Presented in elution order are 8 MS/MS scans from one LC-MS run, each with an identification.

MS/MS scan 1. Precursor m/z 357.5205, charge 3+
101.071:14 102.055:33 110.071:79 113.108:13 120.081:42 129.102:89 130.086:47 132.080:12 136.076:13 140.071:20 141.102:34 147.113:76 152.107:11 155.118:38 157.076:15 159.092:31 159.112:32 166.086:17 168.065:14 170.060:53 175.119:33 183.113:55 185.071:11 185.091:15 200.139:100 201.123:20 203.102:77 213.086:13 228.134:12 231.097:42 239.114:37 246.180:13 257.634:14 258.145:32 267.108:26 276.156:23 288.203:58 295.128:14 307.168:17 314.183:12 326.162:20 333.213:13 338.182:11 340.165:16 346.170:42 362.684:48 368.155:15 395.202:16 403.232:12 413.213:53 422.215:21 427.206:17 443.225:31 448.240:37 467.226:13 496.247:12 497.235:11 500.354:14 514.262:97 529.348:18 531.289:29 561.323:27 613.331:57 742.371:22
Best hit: NLTEVTHEK
Posterior probability: 0.99
Alternative assignments: none
Error: -0.7 ppm; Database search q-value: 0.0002
Fragment annotation:
101.071 14 none
102.055 33 E immonium
110.071 79 H immonium
113.108 13 none
120.081 42 none
129.102 89 y(1)-H2O
130.086 47 y(1)-NH3
132.080 12 none
136.076 13 none
140.071 20 none
141.102 34 none
147.113 76 y(1)
152.107 11 none
155.118 38 none
157.076 15 none
159.092 31 none
159.112 32 none
166.086 17 none
168.065 14 none
170.060 53 none
175.119 33 none
183.113 55 none
185.071 11 none
185.091 15 none
200.139 100 a(2)
201.123 20 none
203.102 77 none
213.086 13 none
228.134 12 b(2)
231.097 42 none
239.114 37 none
246.180 13 none
257.634 14 y(4)²⁺
258.145 32 y(2)-H2O
267.108 26 none
276.156 23 y(2)
288.203 58 none
295.128 14 none
307.168 17 y(5)²⁺
314.183 12 none
326.162 20 none
333.213 13 none
338.182 11 internal-VTH
340.165 16 none
346.170 42 none
362.684 48 y(6)-H2O²⁺
368.155 15 internal-THE
395.202 16 y(3)-H2O
403.232 12 none
413.213 53 y(3)
422.215 21 y(7)²⁺
427.206 17 none
443.225 31 none
448.240 37 none
467.226 13 internal-EVTH
496.247 12 y(4)-H2O
497.235 11 y(4)-NH3
500.354 14 none
514.262 97 y(4)
529.348 18 none
531.289 29 none
561.323 27 none
613.331 57 y(5)
742.371 22 y(6)

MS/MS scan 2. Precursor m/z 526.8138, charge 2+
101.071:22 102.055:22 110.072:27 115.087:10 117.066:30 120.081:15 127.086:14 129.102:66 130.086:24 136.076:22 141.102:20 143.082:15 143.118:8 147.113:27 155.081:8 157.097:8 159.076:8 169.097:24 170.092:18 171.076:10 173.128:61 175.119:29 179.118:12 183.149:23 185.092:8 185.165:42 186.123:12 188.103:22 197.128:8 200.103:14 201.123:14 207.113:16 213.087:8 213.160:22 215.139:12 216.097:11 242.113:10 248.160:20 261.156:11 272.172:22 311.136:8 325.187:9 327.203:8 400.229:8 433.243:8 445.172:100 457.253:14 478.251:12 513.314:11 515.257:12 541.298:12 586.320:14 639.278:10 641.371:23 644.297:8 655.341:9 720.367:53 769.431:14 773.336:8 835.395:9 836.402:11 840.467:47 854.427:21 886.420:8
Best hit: VLAQQLQPR
Posterior probability: 0.99
Alternative assignments: none
Error: -0.7 ppm; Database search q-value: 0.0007
Fragment annotation:
101.071 22 Q immonium
102.055 22 none
110.072 27 none
115.087 10 none
117.066 30 none
120.081 15 none
127.086 14 none
129.102 66 none
130.086 24 none
136.076 22 none
141.102 20 none
143.082 15 none
143.118 8 none
147.113 27 none
155.081 8 none
157.097 8 none
159.076 8 none
169.097 24 none
170.092 18 none
171.076 10 none
173.128 61 none
175.119 29 y(1)
179.118 12 none
183.149 23 none
185.092 8 none
185.165 42 a(2)
186.123 12 none
188.103 22 none
197.128 8 none
200.103 14 none
201.123 14 none
207.113 16 none
213.087 8 none
213.160 22 b(2)
215.139 12 none
216.097 11 none
242.113 10 none
248.160 20 none
261.156 11 none
272.172 22 y(2)
311.136 8 none
325.187 9 none
327.203 8 none
400.229 8 y(3)
433.243 8 none
445.172 100 none
457.253 14 none
478.251 12 none
513.314 11 y(4)
515.257 12 none
541.298 12 none
586.320 14 none
639.278 10 none
641.371 23 y(5)
644.297 8 none
655.341 9 none
720.367 53 none
769.431 14 y(6)
773.336 8 none
835.395 9 none
836.402 11 none
840.467 47 y(7)
854.427 21 none
886.420 8 none

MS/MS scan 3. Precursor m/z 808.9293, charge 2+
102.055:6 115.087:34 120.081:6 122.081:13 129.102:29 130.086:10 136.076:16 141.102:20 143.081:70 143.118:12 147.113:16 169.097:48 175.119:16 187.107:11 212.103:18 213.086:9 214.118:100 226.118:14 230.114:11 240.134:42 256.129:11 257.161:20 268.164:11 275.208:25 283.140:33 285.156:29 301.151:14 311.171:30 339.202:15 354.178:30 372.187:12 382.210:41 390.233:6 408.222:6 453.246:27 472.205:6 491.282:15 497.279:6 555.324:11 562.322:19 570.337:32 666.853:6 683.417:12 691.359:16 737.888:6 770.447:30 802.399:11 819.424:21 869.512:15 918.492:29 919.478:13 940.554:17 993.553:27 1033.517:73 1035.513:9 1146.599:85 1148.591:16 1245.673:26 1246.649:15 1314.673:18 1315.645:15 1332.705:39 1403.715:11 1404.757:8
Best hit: AAAASVLDVQEATDKK
Posterior probability: 0.99
Alternative assignments: none
Error: +1.4 ppm; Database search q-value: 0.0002
Fragment annotation:
102.055 6 E immonium
115.087 34 a(2)
120.081 6 none
122.081 13 none
129.102 29 y(1)-H2O
130.086 10 y(1)-NH3
136.076 16 none
141.102 20 none
143.081 70 b(2)
143.118 12 none
147.113 16 y(1)
169.097 48 internal-SV-H2O
175.119 16 none
187.107 11 internal-SV
212.103 18 internal-AAS-H2O
213.086 9 none
214.118 100 b(3)
226.118 14 none
230.114 11 internal-AAS
240.134 42 none
256.129 11 none
257.161 20 a(4)
268.164 11 none
275.208 25 y(2)
283.140 33 none
285.156 29 b(4)
301.151 14 internal-AAAS
311.171 30 none
339.202 15 none
354.178 30 b(5)-H2O
372.187 12 b(5)
382.210 41 none
390.233 6 y(3)
408.222 6 none
453.246 27 b(6)-H2O
472.205 6 internal-DVQE
491.282 15 y(4)
497.279 6 none
555.324 11 none
562.322 19 y(5)
570.337 32 none
666.853 6 y(12)²⁺
683.417 12 none
691.359 16 y(6)
737.888 6 y(14)²⁺
770.447 30 none
802.399 11 y(7)-NH3
819.424 21 y(7)
869.512 15 none
918.492 29 y(8)
919.478 13 none
940.554 17 none
993.553 27 none
1033.517 73 y(9)
1035.513 9 none
1146.599 85 y(10)
1148.591 16 none
1245.673 26 y(11)
1246.649 15 none
1314.673 18 y(12)-H2O
1315.645 15 none
1332.705 39 y(12)
1403.715 11 none
1404.757 8 none

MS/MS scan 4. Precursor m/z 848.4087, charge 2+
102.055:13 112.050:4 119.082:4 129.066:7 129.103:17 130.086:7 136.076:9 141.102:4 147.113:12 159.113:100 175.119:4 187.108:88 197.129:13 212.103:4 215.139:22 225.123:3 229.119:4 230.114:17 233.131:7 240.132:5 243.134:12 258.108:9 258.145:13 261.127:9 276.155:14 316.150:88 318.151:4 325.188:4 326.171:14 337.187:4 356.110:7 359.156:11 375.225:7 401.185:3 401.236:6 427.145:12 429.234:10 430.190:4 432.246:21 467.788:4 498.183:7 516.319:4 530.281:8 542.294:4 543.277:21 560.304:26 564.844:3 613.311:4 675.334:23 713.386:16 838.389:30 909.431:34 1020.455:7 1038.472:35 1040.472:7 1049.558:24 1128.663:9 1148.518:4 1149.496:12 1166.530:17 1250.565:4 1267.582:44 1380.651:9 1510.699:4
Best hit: SVEITQEAYDQGVEK
Posterior probability: 0.99
Alternative assignments: none
Error: +1.7 ppm; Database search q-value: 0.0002
Fragment annotation:
102.055 13 E immonium
112.050 4 none
119.082 4 none
129.066 7 none
129.103 17 y(1)-H2O
130.086 7 y(1)-NH3
136.076 9 Y immonium
141.102 4 none
147.113 12 y(1)
159.113 100 a(2)
175.119 4 none
187.108 88 b(2)
197.129 13 internal-IT-H2O
212.103 4 internal-TQ-H2O
215.139 22 internal-IT
225.123 3 internal-EI-H2O
229.119 4 internal-VE
230.114 17 internal-TQ
233.131 7 none
240.132 5 none
243.134 12 internal-EI
258.108 9 internal-QE
258.145 13 y(2)-H2O
261.127 9 none
276.155 14 y(2)
316.150 88 b(3)
318.151 4 none
325.188 4 none
326.171 14 none
337.187 4 none
356.110 7 none
359.156 11 internal-TQE
375.225 7 y(3)
401.185 3 none
401.236 6 none
427.145 12 none
429.234 10 b(4)
430.190 4 internal-TQEA
432.246 21 y(4)
467.788 4 none
498.183 7 none
516.319 4 none
530.281 8 b(5)
542.294 4 y(5)-H2O
543.277 21 y(5)-NH3
560.304 26 y(5)
564.844 3 none
613.311 4 none
675.334 23 y(6)
713.386 16 none
838.389 30 y(7)
909.431 34 y(8)
1020.455 7 y(9)-H2O
1038.472 35 y(9)
1040.472 7 none
1049.558 24 none
1128.663 9 none
1148.518 4 y(10)-H2O
1149.496 12 y(10)-NH3
1166.530 17 y(10)
1250.565 4 y(11)-NH3
1267.582 44 y(11)
1380.651 9 y(12)
1510.699 4 none

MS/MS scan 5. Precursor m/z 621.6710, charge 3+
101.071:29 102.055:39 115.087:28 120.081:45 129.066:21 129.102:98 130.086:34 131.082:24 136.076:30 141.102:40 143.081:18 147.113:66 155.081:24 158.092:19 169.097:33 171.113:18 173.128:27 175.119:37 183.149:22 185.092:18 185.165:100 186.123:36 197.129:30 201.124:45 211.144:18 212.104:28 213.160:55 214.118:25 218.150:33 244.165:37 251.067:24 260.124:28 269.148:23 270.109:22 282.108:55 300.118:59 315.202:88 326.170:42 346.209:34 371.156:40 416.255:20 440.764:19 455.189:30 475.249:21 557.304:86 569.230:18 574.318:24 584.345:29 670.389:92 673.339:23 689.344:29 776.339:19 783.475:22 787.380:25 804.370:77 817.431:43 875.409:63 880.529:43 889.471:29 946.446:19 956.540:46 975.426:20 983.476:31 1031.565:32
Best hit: IVTTPNQDNPLLGNAPAK
Posterior probability: 0.90
Alternative assignments: none
Error: +0.7 ppm; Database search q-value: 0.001
Fragment annotation:
101.071 29 Q immonium
102.055 39 none
115.087 28 none
120.081 45 none
129.066 21 none
129.102 98 y(1)-H2O
130.086 34 y(1)-NH3
131.082 24 none
136.076 30 none
141.102 40 none
143.081 18 none
147.113 66 y(1)
155.081 24 none
158.092 19 none
169.097 33 none
171.113 18 none
173.128 27 none
175.119 37 none
183.149 22 none
185.092 18 none
185.165 100 a(2)
186.123 36 none
197.129 30 none
201.124 45 y(2)-NH3
211.144 18 none
212.104 28 none
213.160 55 b(2)
214.118 25 none
218.150 33 y(2)
244.165 37 none
251.067 24 none
260.124 28 none
269.148 23 none
270.109 22 none
282.108 55 none
300.118 59 none
315.202 88 y(3)
326.170 42 none
346.209 34 none
371.156 40 none
416.255 20 none
440.764 19 y(9)²⁺
455.189 30 internal-PNQD
475.249 21 none
557.304 86 y(6)
569.230 18 internal-PNQDN
574.318 24 none
584.345 29 none
670.389 92 y(7)
673.339 23 none
689.344 29 none
776.339 19 none
783.475 22 y(8)
787.380 25 none
804.370 77 none
817.431 43 none
875.409 63 none
880.529 43 y(9)
889.471 29 none
946.446 19 none
956.540 46 none
975.426 20 none
983.476 31 b(9)
1031.565 32 none

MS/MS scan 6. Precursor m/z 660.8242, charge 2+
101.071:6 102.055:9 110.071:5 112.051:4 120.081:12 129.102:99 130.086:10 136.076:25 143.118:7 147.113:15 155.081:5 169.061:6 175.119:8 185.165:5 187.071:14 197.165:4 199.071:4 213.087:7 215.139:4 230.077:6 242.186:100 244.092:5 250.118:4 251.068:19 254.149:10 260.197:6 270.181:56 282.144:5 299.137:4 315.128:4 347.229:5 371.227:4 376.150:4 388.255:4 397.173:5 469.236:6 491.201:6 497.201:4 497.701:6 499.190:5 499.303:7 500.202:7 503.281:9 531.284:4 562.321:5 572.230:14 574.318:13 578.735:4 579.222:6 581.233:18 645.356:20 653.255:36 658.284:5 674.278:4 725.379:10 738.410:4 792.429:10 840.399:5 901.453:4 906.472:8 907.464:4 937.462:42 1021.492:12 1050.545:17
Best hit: EGIDNFAADQLK
Posterior probability: 0.99
Alternative assignments: none
Error: -1.4 ppm; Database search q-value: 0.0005
Fragment annotation:
101.071 6 Q immonium
102.055 9 a(1)
110.071 5 none
112.051 4 none
120.081 12 F immonium
129.102 99 y(1)-H2O
130.086 10 y(1)-NH3
136.076 25 none
143.118 7 none
147.113 15 y(1)
155.081 5 none
169.061 6 b(2)-H2O
175.119 8 none
185.165 5 none
187.071 14 b(2)
197.165 4 none
199.071 4 none
213.087 7 none
215.139 4 none
230.077 6 none
242.186 100 y(2)-H2O
244.092 5 none
250.118 4 none
251.068 19 none
254.149 10 none
260.197 6 y(2)
270.181 56 none
282.144 5 b(3)-H2O
299.137 4 none
315.128 4 internal-ADQ
347.229 5 none
371.227 4 y(3)-NH3
376.150 4 none
388.255 4 y(3)
397.173 5 b(4)-H2O
469.236 6 none
491.201 6 none
497.201 4 none
497.701 6 none
499.190 5 none
499.303 7 none
500.202 7 none
503.281 9 y(4)
531.284 4 none
562.321 5 none
572.230 14 none
574.318 13 y(5)
578.735 4 none
579.222 6 none
581.233 18 none
645.356 20 y(6)
653.255 36 none
658.284 5 b(6)-H2O
674.278 4 none
725.379 10 none
738.410 4 none
792.429 10 y(7)
840.399 5 none
901.453 4 none
906.472 8 y(8)
907.464 4 none
937.462 42 none
1021.492 12 y(9)
1050.545 17 none

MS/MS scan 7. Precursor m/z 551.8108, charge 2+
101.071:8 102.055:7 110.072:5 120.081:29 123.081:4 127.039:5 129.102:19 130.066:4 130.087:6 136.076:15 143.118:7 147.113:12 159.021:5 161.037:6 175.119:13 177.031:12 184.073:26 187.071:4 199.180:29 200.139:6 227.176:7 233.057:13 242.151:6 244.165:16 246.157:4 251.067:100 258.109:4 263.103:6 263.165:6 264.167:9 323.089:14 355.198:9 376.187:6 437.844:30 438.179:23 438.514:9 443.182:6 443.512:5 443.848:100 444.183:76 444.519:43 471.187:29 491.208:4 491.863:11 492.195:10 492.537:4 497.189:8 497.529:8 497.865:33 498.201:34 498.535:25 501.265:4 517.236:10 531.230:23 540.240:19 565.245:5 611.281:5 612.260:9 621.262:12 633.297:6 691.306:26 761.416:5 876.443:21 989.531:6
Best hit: ILDFLQEPK
Posterior probability: 0.90
Alternative assignments: none
Error: +0.0 ppm; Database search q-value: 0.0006
Fragment annotation:
101.071 8 Q immonium
102.055 7 E immonium
110.072 5 none
120.081 29 F immonium
123.081 4 none
127.039 5 none
129.102 19 y(1)-H2O
130.066 4 none
130.087 6 y(1)-NH3
136.076 15 none
143.118 7 none
147.113 12 y(1)
159.021 5 none
161.037 6 none
175.119 13 none
177.031 12 none
184.073 26 none
187.071 4 none
199.180 29 a(2)
200.139 6 none
227.176 7 b(2)
233.057 13 none
242.151 6 none
244.165 16 y(2)
246.157 4 none
251.067 100 none
258.109 4 none
263.103 6 none
263.165 6 none
264.167 9 none
323.089 14 none
355.198 9 y(3)-H2O
376.187 6 none
437.844 30 none
438.179 23 none
438.514 9 none
443.182 6 none
443.512 5 none
443.848 100 none
444.183 76 none
444.519 43 none
471.187 29 none
491.208 4 none
491.863 11 none
492.195 10 none
492.537 4 none
497.189 8 none
497.529 8 none
497.865 33 none
498.201 34 none
498.535 25 none
501.265 4 y(4)
517.236 10 none
531.230 23 none
540.240 19 none
565.245 5 none
611.281 5 none
612.260 9 none
621.262 12 none
633.297 6 none
691.306 26 none
761.416 5 y(6)
876.443 21 y(7)
989.531 6 y(8)

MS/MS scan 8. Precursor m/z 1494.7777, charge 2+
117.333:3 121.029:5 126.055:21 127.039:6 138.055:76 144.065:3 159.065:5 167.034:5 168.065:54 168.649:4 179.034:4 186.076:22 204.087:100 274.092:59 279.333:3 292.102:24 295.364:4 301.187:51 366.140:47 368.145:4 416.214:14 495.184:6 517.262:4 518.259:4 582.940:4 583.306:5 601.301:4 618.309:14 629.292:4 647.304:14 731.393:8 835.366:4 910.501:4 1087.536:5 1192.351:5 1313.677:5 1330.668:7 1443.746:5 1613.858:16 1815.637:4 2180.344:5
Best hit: IESM[+15.9949]GLLSTAENLGLLTAAENLLTTDPGK
Posterior probability: 0.90
Alternative assignments: none
Error: +1.2 ppm; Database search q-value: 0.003
Fragment annotation:
117.333 3 none
121.029 5 none
126.055 21 none
127.039 6 none
138.055 76 none
144.065 3 none
159.065 5 none
167.034 5 none
168.065 54 none
168.649 4 none
179.034 4 none
186.076 22 none
204.087 100 none
274.092 59 none
279.333 3 none
292.102 24 none
295.364 4 none
301.187 51 y(3)
366.140 47 none
368.145 4 none
416.214 14 y(4)
495.184 6 none
517.262 4 y(5)
518.259 4 none
582.940 4 none
583.306 5 b(6)-CH4SO
601.301 4 none
618.309 14 y(6)
629.292 4 b(6)-H2O
647.304 14 b(6)
731.393 8 y(7)
835.366 4 none
910.501 4 none
1087.536 5 none
1192.351 5 none
1313.677 5 y(13)-NH3
1330.668 7 y(13)
1443.746 5 y(14)
1613.858 16 y(16)
1815.637 4 none
2180.344 5 none

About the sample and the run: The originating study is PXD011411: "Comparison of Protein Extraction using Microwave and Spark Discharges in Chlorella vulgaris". Source organism: Chlorella vulgaris. The study compares protein extraction from the green alga Chlorella vulgaris by classical microwave treatment and by a self-developed spark discharge (plasma), and looks at protein modifications to judge which method is gentler. Proteins were recovered from the supernatant and the pellet, processed either directly after treatment or after 2 h incubation on ice. Recorded for this sample: material: whole cells; treatment: spark discharge; extract: pellet; time: directly processed. Proteins were proteolysed with trypsin. MS2 spectra: HCD, acquired on Q Exactive.